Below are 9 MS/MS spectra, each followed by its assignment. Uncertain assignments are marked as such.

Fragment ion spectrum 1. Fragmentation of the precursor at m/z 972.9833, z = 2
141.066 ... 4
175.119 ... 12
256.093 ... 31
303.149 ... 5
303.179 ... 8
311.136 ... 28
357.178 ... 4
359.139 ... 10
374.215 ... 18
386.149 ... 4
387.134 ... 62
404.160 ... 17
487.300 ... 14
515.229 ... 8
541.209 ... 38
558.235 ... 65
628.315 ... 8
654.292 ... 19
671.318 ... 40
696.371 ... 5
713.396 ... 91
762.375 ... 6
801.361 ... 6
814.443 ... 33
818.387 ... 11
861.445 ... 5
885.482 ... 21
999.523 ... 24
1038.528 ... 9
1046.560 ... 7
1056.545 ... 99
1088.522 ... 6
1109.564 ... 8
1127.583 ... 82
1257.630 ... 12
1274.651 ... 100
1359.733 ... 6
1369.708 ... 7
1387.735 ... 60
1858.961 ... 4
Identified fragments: none
Best candidate: no reliable match

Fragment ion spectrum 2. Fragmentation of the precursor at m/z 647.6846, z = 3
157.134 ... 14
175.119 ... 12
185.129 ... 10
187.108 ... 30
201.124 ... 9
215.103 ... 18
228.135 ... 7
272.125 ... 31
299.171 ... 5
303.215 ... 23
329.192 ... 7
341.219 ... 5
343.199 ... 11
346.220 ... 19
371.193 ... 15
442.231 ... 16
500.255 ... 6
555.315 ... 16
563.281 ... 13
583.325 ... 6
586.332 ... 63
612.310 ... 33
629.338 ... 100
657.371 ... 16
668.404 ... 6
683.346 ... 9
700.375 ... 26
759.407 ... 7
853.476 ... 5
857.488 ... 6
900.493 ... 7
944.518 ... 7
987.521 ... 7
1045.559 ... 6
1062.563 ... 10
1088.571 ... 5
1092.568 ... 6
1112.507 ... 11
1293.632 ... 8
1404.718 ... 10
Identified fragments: 629.338 = y5 | 612.310 = y5-NH3 | 272.125 = b3 | 187.108 = a2 | 700.375 = y6 | 346.220 = y2 | 215.103 = b2 | 442.231 = b5 | 555.315 = b6 | 371.193 = b4 | 157.134 = int AI-CO | 175.119 = y1 | 343.199 = a4 | 185.129 = int AI | 201.124 = int SL | 683.346 = y6-NH3 | 900.493 = y8 | 228.135 = int GVA | 329.192 = y2-NH3 | 987.521 = y9 | 668.404 = b7 | 1088.571 = y10 | 299.171 = int IGQ | 341.219 = int GVAI | 853.476 = b9
Best candidate: DVGVAIIGQTSSLAPADK[+43.0058]R
Certainty: 0.90
Next best: nothing close
Chemical formula: C82H141N25O29 | Monoisotopic mass: 1940.0327 Da

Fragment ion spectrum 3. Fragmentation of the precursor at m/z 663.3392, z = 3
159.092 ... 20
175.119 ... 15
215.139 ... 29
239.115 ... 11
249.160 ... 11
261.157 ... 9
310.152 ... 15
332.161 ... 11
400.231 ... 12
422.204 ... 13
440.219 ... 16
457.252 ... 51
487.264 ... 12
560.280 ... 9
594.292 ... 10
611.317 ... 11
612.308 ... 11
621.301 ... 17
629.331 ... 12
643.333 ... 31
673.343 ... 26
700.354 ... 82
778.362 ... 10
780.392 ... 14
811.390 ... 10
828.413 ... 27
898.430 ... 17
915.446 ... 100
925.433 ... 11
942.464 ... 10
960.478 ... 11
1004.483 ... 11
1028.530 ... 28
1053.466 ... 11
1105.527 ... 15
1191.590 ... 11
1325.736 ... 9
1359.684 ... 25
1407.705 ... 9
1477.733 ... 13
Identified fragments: 915.446 = y8 | 700.354 = y6 | 457.252 = y4 | 643.333 = y5 | 215.139 = a2 | 1028.530 = y9 | 828.413 = y7 | 673.343 = b13++ | 1359.684 = y12 | 159.092 = imm W | 440.219 = b5-H2O | 175.119 = y1 | 780.392 = b8-NH3 | 629.331 = b6 | 400.231 = y3 | 332.161 = int PAY | 1191.590 = y10 | 960.478 = b9 | 611.317 = b6-H2O | 811.390 = y7-NH3 | 942.464 = b9-H2O
Best candidate: EIGSAK[+43.0058]PAYISQGWGPQR
Certainty: 0.90
Next best: nothing close
Chemical formula: C88H134N26O27 | Monoisotopic mass: 1986.9912 Da

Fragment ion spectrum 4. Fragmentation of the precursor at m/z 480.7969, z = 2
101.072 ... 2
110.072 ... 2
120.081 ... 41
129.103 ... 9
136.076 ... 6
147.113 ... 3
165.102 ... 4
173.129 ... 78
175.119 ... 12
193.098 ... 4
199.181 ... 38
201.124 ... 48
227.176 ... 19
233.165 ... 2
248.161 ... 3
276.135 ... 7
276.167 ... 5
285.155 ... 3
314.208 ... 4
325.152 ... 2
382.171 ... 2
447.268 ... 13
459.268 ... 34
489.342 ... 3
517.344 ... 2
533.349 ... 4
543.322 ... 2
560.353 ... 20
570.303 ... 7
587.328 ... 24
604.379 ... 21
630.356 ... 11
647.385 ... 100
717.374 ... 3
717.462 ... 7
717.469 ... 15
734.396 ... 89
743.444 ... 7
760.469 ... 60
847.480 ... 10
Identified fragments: 647.385 = y5 | 173.129 = a2 | 760.469 = y6 | 201.124 = b2 | 199.181 = int LI-CO | 560.353 = y4 | 227.176 = int LI | 447.268 = y3 | 175.119 = y1 | 630.356 = y5-NH3 | 743.444 = y6-NH3 | 276.167 = y2 | 314.208 = b3 | 543.322 = y4-NH3
Best candidate: SLISLK[+43.0058]TR
Certainty: 0.90
Next best: nothing close
Chemical formula: C41H77N13O13 | Monoisotopic mass: 959.5764 Da

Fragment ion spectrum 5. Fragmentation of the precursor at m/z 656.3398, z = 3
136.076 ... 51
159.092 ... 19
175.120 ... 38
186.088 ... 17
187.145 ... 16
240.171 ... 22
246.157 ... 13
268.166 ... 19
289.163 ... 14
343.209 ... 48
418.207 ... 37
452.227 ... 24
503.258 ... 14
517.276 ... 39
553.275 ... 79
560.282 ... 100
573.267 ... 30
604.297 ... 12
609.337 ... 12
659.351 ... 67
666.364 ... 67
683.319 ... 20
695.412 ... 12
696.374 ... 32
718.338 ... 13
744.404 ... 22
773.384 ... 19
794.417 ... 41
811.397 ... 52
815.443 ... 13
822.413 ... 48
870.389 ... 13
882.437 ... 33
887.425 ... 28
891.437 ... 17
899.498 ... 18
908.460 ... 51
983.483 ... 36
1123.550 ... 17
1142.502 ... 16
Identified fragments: 553.275 = y4 | 666.364 = y5 | 136.076 = imm Y | 908.460 = y7 | 794.417 = y6 | 175.120 = y1 | 452.227 = y3 | 268.166 = b2-NH3 | 891.437 = y7-NH3 | 1123.550 = y9 | 289.163 = y2 | 695.412 = b6-H2O
Best candidate: K[+43.0058]LVDITMSQNQLTYNR
Certainty: 0.50
Next best: [+43.0058]-KLVDITMSQNQLTYNR 0.20; [+43.0058]-KLVDITMSQNQITYNR 0.20

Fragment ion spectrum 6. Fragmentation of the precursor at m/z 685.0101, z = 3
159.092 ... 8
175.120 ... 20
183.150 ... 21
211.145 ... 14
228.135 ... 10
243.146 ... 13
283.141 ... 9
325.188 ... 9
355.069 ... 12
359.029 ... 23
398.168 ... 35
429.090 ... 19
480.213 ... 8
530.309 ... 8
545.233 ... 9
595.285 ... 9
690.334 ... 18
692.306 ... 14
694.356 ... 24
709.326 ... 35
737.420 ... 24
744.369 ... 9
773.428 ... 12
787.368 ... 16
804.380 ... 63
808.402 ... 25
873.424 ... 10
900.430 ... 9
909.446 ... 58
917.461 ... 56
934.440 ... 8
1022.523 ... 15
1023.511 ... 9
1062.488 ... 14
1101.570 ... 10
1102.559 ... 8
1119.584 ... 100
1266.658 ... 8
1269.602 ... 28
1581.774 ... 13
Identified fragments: 1119.584 = y9 | 909.446 = y7 | 398.168 = int PGQD | 709.326 = y5 | 808.402 = y6 | 183.150 = int PL-CO | 175.120 = y1 | 787.368 = b7 | 1022.523 = y8 | 211.145 = int PL | 692.306 = y5-NH3 | 243.146 = b2 | 1101.570 = y9-H2O | 545.233 = int PGQDF | 283.141 = int PGQ | 595.285 = y4 | 1266.658 = y10 | 1102.559 = y9-NH3 | 934.440 = b8
Best candidate: AK[+43.0058]PGQDFFPLTVNYQER
Certainty: 0.75
Next best: [+43.0058]-AKPGQDFFPLTVNYQER 0.15
Same sequence; the site is what is uncertain.

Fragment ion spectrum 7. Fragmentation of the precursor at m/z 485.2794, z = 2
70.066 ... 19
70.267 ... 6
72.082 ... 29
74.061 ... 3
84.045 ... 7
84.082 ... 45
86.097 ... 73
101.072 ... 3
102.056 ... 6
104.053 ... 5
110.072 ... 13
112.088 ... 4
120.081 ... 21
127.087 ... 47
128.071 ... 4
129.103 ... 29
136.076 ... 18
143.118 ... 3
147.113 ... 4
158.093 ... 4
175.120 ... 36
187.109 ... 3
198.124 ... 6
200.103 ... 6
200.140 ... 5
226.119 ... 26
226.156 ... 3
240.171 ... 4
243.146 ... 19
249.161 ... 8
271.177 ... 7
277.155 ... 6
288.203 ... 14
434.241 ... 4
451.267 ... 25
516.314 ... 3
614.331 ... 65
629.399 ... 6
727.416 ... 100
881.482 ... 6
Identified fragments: 727.416 = y5 | 86.097 = imm L/I | 614.331 = y4 | 175.120 = y1 | 226.119 = b2-NH3 | 451.267 = y3 | 243.146 = b2 | 136.076 = imm Y | 288.203 = y2 | 249.161 = int LY-CO | 271.177 = y2-NH3 | 277.155 = int LY | 434.241 = y3-NH3 | 158.093 = y1-NH3 | 112.088 = imm R-NH3
Best candidate: AK[+43.0058]LYYLR
Certainty: 0.85
Next best: [+43.0058]-AKLYYLR 0.05
Same sequence; the site is what is uncertain.
Chemical formula: C46H72N12O11 | Monoisotopic mass: 968.5444 Da

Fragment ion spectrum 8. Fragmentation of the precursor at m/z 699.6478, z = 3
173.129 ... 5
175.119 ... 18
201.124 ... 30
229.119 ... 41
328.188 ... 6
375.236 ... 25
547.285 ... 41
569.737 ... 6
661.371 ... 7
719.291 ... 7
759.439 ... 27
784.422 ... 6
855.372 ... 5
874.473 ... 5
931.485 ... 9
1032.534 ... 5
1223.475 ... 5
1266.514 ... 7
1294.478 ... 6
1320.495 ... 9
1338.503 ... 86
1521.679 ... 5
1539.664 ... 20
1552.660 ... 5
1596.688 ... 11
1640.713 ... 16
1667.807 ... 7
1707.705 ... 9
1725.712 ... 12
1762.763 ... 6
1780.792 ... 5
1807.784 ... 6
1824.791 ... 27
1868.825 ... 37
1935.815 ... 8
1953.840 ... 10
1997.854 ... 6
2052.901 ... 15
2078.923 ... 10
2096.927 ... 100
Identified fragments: 2096.927 = p | 1338.503 = b12 | 229.119 = b2 | 547.285 = y5 | 1868.825 = y17 | 201.124 = a2 | 759.439 = y7 | 375.236 = y3 | 1539.664 = y14 | 175.119 = y1 | 1640.713 = y15 | 1320.495 = b12-H2O | 931.485 = y9 | 328.188 = b3 | 1997.854 = y18 | 874.473 = y8 | 1223.475 = b11 | 1032.534 = y10
Best candidate: VEVETPEENTGDVIGDLSR + a calcium ion in place of two protons (+37.947 Da) (site open)
Certainty: 0.90
Next best: nothing close

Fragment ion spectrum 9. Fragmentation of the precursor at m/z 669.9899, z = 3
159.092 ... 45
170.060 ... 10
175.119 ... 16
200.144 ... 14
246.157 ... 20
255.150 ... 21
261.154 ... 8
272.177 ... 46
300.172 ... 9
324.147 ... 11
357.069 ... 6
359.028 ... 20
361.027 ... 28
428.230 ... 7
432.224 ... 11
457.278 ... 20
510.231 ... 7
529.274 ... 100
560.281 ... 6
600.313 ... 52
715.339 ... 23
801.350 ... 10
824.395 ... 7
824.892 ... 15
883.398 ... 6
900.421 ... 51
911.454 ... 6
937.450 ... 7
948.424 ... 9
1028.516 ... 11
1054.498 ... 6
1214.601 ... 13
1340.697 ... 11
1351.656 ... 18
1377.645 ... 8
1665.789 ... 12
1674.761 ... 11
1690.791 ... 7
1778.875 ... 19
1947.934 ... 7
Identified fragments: none
Best candidate: no reliable match

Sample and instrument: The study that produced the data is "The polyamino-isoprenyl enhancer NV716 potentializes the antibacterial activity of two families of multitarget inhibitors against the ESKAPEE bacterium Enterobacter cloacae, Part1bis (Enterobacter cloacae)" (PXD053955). Material from Enterobacter cloacae was analysed. The study tests whether the membrane-permeabilizing enhancer NV716 lets oxadiazolone (OX) and cyclipostin/cyclophostin (CyC) inhibitors act on Enterobacter cloacae. It identifies their protein targets by click-chemistry activity-based protein profiling. Cultures were treated with alkyne probes iBPyneOX or CyC32yne plus NV716, or DMSO plus NV716 as the control. Biotin-clicked proteins were enriched on streptavidin and compared by label-free quantification. The proteins underwent trypsin digestion. Run on Q Exactive Plus. Fragments with a clear isotope pattern were recalculated as singly charged ions.